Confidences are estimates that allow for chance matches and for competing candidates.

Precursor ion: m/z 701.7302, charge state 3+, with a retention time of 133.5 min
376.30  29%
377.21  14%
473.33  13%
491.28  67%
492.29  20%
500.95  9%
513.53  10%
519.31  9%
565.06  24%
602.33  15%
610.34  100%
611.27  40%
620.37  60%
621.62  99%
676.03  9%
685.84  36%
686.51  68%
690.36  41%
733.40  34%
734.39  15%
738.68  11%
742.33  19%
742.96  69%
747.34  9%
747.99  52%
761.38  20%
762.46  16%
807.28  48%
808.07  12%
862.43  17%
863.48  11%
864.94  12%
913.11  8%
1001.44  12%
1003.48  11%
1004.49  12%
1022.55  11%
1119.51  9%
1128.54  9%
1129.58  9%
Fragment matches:
mz,ion
376.30,y1
491.28,y2
620.37,y3
733.40,y4
862.43,y5
747.34,y11++
610.34,b4
500.95,b8++
1128.54,b9
565.06,b9++
621.62,b10++
685.84,b11++
742.33,b12++
807.28,b13++
864.94,b14++
473.33,y2-H2O
602.33,y3-H2O or y8++
492.29,y2 isotope
611.27,b4 isotope
734.39,y4 isotope
863.48,y5 isotope
Ranked matches:
1. (tmt)-GPPEPPPVQLELEDK(tmt), 0.99
Calculated monoisotopic mass: 2102.1665 Da | Precursor error: +1.1 ppm | Matched intensity: 63% | Backbone bonds with an ion: 8 of 14 | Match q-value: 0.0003 | Protein match: Probable ATP-dependent RNA helicase DHX37 (DHX37, Q8IY37) | Residues: 23-37 | Order not fixed by the main ion series: G1-E4, P5-V8

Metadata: organism=Homo sapiens. Sample details: run type: fraction series; strain: Jurkat; material: cells; health: T-cell acute lymphoblastic leukemia cell line; time: 4 hours; tmt channels: vehicle (DMSO) x3, ALV1 1 µM, ALV2 1 µM; fraction: 5. The protease here was trypsin. Run on Orbitrap Fusion Lumos, fragmented with CID. Fragment m/z values are accurate only to about 0.5.